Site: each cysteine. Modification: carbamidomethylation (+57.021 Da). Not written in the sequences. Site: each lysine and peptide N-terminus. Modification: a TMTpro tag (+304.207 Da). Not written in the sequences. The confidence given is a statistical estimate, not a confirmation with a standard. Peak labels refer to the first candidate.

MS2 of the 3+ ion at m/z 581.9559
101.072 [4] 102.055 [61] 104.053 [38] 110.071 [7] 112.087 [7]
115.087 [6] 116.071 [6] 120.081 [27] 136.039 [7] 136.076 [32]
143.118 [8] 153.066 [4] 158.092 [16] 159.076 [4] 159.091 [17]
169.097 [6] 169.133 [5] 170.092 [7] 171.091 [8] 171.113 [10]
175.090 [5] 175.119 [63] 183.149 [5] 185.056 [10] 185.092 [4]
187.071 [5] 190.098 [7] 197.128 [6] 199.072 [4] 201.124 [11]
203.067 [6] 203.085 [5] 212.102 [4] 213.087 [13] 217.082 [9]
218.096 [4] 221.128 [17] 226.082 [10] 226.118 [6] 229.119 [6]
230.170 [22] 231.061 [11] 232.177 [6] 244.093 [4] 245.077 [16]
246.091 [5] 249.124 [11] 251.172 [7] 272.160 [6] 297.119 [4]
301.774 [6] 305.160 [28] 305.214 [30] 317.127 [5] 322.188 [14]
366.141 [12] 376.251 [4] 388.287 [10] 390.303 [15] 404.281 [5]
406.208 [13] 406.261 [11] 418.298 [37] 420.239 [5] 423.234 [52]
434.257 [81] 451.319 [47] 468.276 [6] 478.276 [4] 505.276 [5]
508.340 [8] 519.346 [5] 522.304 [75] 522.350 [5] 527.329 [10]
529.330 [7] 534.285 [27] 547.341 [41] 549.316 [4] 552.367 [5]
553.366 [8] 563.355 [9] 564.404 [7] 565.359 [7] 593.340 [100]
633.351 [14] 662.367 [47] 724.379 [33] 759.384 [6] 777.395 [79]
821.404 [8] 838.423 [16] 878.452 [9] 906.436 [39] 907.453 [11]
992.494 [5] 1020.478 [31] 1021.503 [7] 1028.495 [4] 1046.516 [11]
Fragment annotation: 593.340 y(5) | 434.257 b(1) | 777.395 b(4) | 522.304 y(4) | 175.119 y(1) | 102.055 imm. E | 423.234 y(3) | 662.367 b(3) | 547.341 b(2) | 906.436 b(5) | 104.053 imm. M | 724.379 y(6) | 1020.478 b(6) | 305.214 intact tag | 305.160 y(2)-NH3 | 120.081 imm. F | 221.128 internal TF-CO | 158.092 y(1)-NH3 | 838.423 y(7) | 245.077 internal DE | 322.188 y(2) | 406.208 y(3)-NH3 | 201.124 internal VT | 406.261 a(1) | 249.124 internal TF | 231.061 internal DD | 171.113 internal AV | 226.082 internal EN-H2O | 217.082 internal DE-CO | 821.404 y(7)-NH3 | 143.118 internal AV-CO | 529.330 b(2)-H2O | 112.087 imm. R-NH3 | 272.160 internal AVT | 759.384 b(4)-H2O | 203.067 internal DD-CO | 229.119 internal ID | 505.276 y(4)-NH3 | 317.127 internal NMA | 175.090 internal MA-CO | 203.085 internal MA | 246.091 internal NM | 519.346 a(2) | 218.096 internal NM-CO | 244.093 internal EN
Ranking:
1. EIDDENMAVTFR [almost certain]
Modifications: only the fixed ones; Formula: C68[13C]7H119N17[15N]2O26S; Precursor error: -0.6 ppm; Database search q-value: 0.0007; From protein: MLP-like protein 328 (MLP328, Q9ZVF3); Position in protein: 74-85; Taxon: Arabidopsis thaliana

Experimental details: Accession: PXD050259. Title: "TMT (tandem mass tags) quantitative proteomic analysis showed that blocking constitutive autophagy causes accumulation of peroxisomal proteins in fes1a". Material from Arabidopsis thaliana was analysed. Sample conditions: material: seedlings; medium: MS solid medium. enzyme=trypsin. Instrument and fragmentation method: Q Exactive HF, HCD.